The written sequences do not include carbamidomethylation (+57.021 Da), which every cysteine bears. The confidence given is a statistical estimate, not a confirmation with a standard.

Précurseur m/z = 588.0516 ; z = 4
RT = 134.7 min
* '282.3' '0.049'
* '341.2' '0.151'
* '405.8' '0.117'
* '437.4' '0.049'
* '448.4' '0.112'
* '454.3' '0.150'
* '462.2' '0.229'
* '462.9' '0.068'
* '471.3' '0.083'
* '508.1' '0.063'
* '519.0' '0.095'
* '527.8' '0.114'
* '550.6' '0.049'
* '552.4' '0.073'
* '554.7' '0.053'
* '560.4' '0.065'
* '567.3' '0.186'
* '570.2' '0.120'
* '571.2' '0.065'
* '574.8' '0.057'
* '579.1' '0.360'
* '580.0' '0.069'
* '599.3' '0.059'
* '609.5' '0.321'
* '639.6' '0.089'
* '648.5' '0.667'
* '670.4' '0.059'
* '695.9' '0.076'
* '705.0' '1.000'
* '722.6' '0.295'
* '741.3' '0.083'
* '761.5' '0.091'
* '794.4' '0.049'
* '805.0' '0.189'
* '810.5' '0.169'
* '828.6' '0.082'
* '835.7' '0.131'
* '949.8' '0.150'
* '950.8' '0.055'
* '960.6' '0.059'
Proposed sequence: HQFGEAASLLETEIEK(+8)FEPR(+10)
P(correct): 90%
Competing matches: none close
Formula: C92[13C]12H159N21[15N]6O34 | Error: +0.2 ppm | Intensity explained: 50% | Backbone bonds with an ion: 9 of 19 | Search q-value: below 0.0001 | Measured neutral mass: 2348.177 Da
Explained peaks:
ion	m/z
y2	282.3
y10(2+)	648.5
y11(2+)	705.0
y12(2+)	761.5
y12(3+)	508.1
y13(2+)	805.0
b5	599.3
b6	670.4
b7	741.3
b9(2+)	471.3
b10(2+)	527.8
b15(2+)	828.6
b19(3+)	722.6
y10-H2O(2+)	639.6
b10-H2O(2+)	519.0

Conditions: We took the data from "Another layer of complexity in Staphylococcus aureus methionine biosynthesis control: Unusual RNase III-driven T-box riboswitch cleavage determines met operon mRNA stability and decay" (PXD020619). Sample from Staphylococcus aureus subsp. aureus str. Newman. Proteolysis: trypsin. Fragmentation was carried out by CID. Fragment tolerance: 0.5 m/z.